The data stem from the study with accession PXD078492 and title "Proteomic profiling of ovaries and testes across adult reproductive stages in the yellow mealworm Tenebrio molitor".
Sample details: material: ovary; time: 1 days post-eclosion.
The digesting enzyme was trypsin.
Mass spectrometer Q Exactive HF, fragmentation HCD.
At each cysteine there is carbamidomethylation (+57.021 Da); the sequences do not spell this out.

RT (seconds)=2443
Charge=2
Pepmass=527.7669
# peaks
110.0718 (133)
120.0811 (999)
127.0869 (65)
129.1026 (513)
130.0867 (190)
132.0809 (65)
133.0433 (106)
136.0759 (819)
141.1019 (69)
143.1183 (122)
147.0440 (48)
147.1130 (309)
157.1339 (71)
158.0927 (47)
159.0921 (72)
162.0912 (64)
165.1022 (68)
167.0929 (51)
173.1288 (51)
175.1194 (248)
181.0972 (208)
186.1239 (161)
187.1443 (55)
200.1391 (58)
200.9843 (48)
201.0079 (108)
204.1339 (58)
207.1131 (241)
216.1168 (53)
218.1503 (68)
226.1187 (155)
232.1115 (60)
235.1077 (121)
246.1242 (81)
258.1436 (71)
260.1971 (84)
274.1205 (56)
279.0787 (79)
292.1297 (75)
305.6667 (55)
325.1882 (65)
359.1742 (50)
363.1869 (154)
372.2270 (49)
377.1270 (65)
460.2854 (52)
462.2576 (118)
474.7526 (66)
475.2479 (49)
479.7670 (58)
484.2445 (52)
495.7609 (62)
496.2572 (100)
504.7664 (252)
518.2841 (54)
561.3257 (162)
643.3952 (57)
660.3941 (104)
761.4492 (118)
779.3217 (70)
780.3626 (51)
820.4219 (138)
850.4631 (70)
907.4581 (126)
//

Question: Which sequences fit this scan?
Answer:
1. FSCVVVSEK, probability 99%

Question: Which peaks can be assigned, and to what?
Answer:
120.0811  Imm-F
129.1026  y1-H2O
147.1130  y1
207.1131  a2
130.0867  y1-NH3
561.3257  y5
363.1869  y3
820.4219  y7
907.4581  y8
235.1077  b2
462.2576  y4
133.0433  Imm-C(cam)
660.3941  y6
258.1436  y2-H2O
377.1270  b3-H2O
359.1742  int(CVV)

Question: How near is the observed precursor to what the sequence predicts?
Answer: The calculated m/z equals 527.7655; accordingly, the error equals +2.6 ppm.

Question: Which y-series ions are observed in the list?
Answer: y1, y3, y4, y5, y6, y7 and y8.